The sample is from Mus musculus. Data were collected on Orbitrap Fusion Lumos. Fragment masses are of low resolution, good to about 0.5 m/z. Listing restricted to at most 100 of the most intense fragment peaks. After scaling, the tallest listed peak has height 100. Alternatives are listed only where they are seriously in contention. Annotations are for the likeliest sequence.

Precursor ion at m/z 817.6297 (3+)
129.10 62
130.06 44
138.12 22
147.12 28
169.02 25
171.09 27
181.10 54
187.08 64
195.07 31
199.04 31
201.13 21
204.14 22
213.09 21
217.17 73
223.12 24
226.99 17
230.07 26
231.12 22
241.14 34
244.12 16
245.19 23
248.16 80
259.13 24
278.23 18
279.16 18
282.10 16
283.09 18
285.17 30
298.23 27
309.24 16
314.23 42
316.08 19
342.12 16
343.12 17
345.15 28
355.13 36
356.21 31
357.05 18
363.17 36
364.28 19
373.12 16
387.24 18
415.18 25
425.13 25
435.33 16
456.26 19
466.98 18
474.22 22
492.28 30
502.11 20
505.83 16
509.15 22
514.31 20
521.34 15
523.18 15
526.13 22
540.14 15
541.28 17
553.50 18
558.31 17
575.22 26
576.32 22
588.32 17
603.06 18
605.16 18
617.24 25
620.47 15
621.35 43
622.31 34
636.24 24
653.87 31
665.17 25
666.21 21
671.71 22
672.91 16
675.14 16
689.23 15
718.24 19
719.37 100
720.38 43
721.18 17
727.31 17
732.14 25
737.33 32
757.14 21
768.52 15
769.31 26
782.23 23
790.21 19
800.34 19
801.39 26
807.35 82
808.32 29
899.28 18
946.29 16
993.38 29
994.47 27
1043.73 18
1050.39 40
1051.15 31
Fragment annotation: y1 +K (147.12) | y2 +T (248.16) | y3 +D (363.17) | y4 +E (492.28) | y5 +E (621.35) | y7 +GE (807.35) | y9 +GE (993.38) | y10 +G (1050.39) | y13++ +EEE (719.37) | b6 (757.14) | y1-H2O (129.10) | y3-H2O (345.15) | y4-H2O (474.22) | a2 (217.17) | b9-H3PO4++ or b4-H2O (523.18) | y7 isotope (808.32)
Leading candidate: DES[+79.9663]EDTKEEEEGGEGEEEDTK
Conf.: 75%
Not ruled out: DESEDT[+79.9663]KEEEEGGEGEEEDTK (prob. 25%)
Protein: Neurofilament light polypeptide (Nefl, P08551)
Protein's organism: Mus musculus